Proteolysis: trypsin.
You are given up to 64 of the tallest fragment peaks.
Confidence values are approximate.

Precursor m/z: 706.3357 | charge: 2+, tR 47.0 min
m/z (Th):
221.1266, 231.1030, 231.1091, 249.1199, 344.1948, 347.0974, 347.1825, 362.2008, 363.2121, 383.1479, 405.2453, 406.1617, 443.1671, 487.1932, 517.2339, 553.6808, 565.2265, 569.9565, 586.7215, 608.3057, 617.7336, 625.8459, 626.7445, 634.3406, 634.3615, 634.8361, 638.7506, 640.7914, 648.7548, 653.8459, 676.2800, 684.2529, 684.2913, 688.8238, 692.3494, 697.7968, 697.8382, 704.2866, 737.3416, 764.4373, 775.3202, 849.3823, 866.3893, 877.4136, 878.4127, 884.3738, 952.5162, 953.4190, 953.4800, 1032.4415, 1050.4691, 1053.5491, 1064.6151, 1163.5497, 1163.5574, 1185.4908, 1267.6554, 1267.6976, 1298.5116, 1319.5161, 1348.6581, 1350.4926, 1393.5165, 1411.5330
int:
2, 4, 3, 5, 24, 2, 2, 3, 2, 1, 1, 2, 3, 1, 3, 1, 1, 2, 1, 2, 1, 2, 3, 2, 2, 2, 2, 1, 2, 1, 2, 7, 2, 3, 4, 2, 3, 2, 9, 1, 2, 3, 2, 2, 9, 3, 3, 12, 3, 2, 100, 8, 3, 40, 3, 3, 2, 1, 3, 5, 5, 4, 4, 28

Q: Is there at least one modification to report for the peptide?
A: The answer is no.

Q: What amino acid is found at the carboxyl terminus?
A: K, that is, lysine.

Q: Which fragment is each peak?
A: {"1050.4691": "y9", "344.1948": "b3-H2O", "953.4190": "y8", "737.3416": "y6", "249.1199": "b2", "231.1091": "b2-H2O", "517.2339": "y9-NH3++", "1163.5574": "y10", "362.2008": "b3", "697.8382": "precursor-NH3++", "608.3057": "y5", "221.1266": "a2", "866.3893": "y7", "704.2866": "int PSEENF"}

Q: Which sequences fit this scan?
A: FTLPSEENFAEK (confidence 0.99)

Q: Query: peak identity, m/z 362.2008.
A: Ion: b3. m/z: 362.2008. Corresponds to the first 3 residues (FTL), charge 1+.